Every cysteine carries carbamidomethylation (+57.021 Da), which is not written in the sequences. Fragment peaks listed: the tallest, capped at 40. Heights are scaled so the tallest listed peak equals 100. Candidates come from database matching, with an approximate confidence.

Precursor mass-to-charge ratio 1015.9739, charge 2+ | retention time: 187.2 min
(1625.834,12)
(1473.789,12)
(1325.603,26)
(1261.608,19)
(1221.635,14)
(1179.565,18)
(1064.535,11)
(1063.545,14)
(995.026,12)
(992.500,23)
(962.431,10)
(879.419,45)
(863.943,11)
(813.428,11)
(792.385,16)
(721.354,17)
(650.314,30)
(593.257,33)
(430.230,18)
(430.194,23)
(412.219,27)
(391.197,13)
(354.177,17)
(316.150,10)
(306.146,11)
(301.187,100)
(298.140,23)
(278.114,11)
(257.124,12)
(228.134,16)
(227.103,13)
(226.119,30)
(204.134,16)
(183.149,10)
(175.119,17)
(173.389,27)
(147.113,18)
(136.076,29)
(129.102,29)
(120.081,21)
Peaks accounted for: 147.113 = y1; 204.134 = y2; 301.187 = y3; 430.230 = y4; 650.314 = y6; 721.354 = y7; 792.385 = y8; 879.419 = y9; 992.500 = y10; 1063.545 = y11; 1325.603 = y13; 316.150 = b3; 430.194 = b4; 593.257 = b5; 129.102 = y1-18; 412.219 = y4-18; 1261.608 = y13-64; 298.140 = b3-18; 227.103 = internal EP; 228.134 = internal LN; 278.114 = internal NY; 391.197 = internal LNY; 136.076 = immonium Y
Candidates:
- DSLNYIM[Oxidation]DAISAAGYEPGK [0.99]
Modified residues: oxidation on M7
Chemical formula: C88H135N21O32S
Precursor mass error: +1.5 ppm
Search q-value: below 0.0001
Neutral mass: 2029.933 Da

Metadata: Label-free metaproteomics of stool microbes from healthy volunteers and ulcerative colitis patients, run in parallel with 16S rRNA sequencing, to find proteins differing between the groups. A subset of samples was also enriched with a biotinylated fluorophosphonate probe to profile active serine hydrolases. Digestion was done with trypsin. These are HCD spectra acquired on Orbitrap Fusion.